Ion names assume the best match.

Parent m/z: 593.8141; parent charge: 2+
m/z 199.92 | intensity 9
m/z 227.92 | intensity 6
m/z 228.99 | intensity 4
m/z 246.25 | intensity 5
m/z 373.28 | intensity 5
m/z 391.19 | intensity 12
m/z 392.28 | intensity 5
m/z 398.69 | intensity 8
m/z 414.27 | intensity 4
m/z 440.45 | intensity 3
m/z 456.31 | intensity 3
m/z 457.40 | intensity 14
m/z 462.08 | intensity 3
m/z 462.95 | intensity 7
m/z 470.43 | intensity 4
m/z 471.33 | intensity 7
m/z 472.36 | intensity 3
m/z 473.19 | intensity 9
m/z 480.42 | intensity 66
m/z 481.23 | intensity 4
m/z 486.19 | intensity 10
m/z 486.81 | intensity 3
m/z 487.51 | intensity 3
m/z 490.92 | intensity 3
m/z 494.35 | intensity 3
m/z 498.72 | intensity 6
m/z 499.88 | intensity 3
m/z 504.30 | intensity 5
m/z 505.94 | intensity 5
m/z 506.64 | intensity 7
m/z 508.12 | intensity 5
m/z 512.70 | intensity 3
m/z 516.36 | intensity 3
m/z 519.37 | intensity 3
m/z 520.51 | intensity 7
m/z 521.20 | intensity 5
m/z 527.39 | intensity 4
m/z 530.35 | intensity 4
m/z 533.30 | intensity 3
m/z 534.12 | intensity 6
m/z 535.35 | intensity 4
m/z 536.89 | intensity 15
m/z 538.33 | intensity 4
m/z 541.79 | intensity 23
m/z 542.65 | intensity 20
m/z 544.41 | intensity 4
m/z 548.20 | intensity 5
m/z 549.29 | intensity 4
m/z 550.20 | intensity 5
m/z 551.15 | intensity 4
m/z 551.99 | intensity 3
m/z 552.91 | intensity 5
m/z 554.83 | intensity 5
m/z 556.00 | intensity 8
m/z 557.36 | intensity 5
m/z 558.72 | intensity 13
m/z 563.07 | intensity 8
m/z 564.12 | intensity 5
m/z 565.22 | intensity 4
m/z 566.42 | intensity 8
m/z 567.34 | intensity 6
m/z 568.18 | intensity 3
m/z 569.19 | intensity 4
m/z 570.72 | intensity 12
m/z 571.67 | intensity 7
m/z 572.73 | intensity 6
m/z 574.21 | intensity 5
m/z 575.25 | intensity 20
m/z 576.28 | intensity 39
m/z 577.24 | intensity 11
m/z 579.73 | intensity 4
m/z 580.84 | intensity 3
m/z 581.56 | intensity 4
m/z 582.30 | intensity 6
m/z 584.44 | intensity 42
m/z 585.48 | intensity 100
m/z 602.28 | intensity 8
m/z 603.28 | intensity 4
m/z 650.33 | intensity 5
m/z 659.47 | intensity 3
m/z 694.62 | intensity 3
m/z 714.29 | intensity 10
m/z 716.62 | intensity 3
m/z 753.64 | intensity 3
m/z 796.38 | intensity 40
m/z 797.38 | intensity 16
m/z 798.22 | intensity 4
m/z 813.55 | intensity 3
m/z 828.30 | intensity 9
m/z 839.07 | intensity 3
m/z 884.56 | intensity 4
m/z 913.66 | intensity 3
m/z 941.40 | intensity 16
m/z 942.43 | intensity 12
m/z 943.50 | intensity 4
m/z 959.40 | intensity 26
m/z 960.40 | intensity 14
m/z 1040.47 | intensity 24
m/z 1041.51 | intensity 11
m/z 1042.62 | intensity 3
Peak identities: 246.25 (y2 +VK) | 473.19 (y4 +NI) | 602.28 (y5 +E) | 796.38 (y6 +H(cam)) | 959.40 (y7 +Y) | 480.42 (y7 2+) | 536.89 (y8 2+ +L) | 391.19 (b3 +NLY) | 714.29 (b5 +H(cam)E) | 828.30 (b6 +N) | 941.40 (b7 +I) | 1040.47 (b8 +V) | 584.44 (parent-H2O 2+) | 392.28 (b3 isotope) | 603.28 (y5 isotope) | 797.38 (y6 isotope) | 960.40 (y7 isotope) | 1041.51 (b8 isotope)
Candidate peptides:
1) NLYH(cam)ENIVK (confidence 0.75)
2) none of these (confidence 0.25)

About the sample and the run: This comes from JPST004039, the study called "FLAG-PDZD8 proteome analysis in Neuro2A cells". Taxonomy: Mus musculus. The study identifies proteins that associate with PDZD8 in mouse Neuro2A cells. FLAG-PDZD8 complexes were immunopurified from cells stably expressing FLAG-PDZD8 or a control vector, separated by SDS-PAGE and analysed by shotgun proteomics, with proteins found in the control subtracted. Peptides were generated by digestion with trypsin. The peptides were measured on LTQ Orbitrap. Fragment tolerance: 0.5 m/z.